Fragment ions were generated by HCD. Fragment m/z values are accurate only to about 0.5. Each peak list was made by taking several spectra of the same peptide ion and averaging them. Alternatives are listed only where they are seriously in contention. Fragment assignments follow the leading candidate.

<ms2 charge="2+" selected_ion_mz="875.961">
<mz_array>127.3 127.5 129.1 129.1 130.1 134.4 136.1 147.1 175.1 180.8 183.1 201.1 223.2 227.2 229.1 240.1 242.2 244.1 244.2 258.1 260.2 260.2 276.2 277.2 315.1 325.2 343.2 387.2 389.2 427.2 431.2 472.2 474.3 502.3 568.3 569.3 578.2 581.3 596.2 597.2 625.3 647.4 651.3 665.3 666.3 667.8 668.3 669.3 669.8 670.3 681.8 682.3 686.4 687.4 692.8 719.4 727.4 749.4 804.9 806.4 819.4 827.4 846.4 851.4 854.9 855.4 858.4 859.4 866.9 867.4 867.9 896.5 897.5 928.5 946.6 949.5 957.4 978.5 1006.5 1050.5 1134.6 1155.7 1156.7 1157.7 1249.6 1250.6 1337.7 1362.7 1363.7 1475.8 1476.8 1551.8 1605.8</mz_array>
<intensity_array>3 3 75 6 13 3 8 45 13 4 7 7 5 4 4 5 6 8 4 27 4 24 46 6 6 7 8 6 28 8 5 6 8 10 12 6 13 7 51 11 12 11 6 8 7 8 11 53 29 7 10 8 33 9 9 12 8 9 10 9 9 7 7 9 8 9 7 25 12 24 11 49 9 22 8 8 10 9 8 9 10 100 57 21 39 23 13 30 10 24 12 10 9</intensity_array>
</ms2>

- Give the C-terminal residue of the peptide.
  It is lysine (K).

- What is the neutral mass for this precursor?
  The m/z less the proton mass (1.00728), all multiplied by 2, is 1749.907 Da.

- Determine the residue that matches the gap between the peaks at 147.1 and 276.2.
  Measured gap 129.1 versus residue mass 129.0: a match to glutamate (E).

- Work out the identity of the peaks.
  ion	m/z
y1-H2O	129.1
y2	276.2
y1	147.1
y10	1249.6
y11 or b11	1362.7
y3 or b3	389.2
y2-H2O or b2-H2O	258.1
b12 or y12	1475.8
y10 isotope	1250.6
y6-H2O	719.4
p-H2O++	866.9
y9++	568.3
y10++	625.3
b4	502.3
y11++ or b11++	681.8
b6-H2O	727.4
Imm-Y	136.1
y8	1006.5
a4	474.3

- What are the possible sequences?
  M(+15.99)QILNERLANYLEK
Estimated confidence: firm

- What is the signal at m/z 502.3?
  At m/z 502.3: b4, corresponding to the first 4 residues (MQIL), charge 1+.